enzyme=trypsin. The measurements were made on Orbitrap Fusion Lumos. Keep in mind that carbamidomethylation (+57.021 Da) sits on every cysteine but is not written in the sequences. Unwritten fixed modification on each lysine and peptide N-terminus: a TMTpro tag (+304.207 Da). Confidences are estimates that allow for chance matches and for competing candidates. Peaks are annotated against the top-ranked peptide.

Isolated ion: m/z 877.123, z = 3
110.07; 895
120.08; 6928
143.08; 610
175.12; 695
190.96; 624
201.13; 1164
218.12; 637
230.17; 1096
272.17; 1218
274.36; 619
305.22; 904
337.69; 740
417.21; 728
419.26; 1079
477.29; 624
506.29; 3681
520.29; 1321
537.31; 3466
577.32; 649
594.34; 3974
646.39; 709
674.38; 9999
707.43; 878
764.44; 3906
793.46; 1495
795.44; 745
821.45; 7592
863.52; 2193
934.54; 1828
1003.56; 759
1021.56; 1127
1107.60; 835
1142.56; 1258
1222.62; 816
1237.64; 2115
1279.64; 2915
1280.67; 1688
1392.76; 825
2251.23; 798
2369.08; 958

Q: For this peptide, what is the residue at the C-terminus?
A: Arginine (R).

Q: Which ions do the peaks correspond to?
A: 175.12: y1; 272.17: y2; 537.31: y5; 594.34: y6; 707.43: y7; 764.44: y8; 863.52: y9; 1107.60: y11; 1222.62: y12; 1279.64: y13; 419.26: b1; 506.29: b2; 674.38: b4; 821.45: b5; 934.54: b6; 1021.56: b7; 1237.64: b9; 520.29: y5-NH3; 577.32: y6-NH3; 1003.56: b7-H2O; 646.39: a4; 793.46: a5; 201.13: internal LS; 120.08: imm F; 305.22: intact tag

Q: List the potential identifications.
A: {"NSPAFLSTDLGDEDVGLGPPAPR": 0.99}